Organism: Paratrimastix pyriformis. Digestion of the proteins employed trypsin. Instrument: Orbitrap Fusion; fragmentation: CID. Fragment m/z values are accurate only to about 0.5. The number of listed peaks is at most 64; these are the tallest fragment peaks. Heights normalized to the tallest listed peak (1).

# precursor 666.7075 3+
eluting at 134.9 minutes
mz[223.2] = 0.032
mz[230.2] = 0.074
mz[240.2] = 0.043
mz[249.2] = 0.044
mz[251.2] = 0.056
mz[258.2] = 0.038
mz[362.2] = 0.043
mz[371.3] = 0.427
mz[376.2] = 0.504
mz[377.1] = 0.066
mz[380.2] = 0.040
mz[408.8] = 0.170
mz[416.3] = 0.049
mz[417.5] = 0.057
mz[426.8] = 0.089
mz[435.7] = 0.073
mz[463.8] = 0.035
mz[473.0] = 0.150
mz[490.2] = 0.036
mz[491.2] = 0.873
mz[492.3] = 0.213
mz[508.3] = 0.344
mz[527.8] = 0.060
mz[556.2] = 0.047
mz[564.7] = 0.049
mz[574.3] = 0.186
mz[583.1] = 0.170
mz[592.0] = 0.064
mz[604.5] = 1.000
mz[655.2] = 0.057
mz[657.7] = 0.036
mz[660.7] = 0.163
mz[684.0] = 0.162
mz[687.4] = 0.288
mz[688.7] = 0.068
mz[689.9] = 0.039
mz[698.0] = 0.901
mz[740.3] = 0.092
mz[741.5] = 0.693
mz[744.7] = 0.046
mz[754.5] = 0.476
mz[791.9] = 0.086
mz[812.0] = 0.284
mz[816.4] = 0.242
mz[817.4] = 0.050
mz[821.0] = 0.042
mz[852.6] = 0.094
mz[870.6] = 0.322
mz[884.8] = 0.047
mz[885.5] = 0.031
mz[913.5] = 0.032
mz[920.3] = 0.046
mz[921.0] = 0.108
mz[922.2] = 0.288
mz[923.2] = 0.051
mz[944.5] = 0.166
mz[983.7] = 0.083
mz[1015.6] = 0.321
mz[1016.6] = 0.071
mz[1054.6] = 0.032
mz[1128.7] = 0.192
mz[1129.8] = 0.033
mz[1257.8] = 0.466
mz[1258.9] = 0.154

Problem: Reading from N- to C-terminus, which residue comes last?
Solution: Residue: lysine (K).

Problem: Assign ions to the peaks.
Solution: 376.2 y1 +K[+229.1629], 491.2 y2 +D, 604.5 y3 +L, 741.5 y4 +H, 371.3 y4^2, 870.6 y5 +E, 983.7 y6 +L, 1054.6 y7 +A, 527.8 y7^2, 592.0 y8^2 +Q, 791.9 y12^2, 416.3 b1 +[+229.1629]-W, 574.3 b3 +GT, 687.4 b4 +I, 816.4 b5 +E, 408.8 b5^2, 944.5 b6 +Q, 473.0 b6^2, 1015.6 b7 +A, 508.3 b7^2, 1128.7 b8 +L, 1257.8 b9 +E, 698.0 b10^2 +H, 754.5 b11^2 +L, 812.0 b12^2 +D, 852.6 y5-18, 583.1 y8-18^2, 463.8 b6-18^2, 660.7 precursor-18^3, 377.1 y1+i, 817.4 b5+i, 1016.6 b7+i, 1129.8 b8+i, 1258.9 b9+i

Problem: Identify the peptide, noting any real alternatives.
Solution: [+229.1629]-WGTIEQALEHLDK[+229.1629] (prob. 99%)

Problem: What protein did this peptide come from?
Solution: Flap endonuclease 1 (PAPYR_312, A0ABQ8UVE1), residues 253 to 265.

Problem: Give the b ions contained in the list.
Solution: b1, b3, b4, b5, b6, b7, b8, b9, b10, b11 and b12.

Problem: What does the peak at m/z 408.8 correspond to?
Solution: What appears at m/z 408.8 is b5^2, namely the first 5 residues (WGTIE), charge 2+.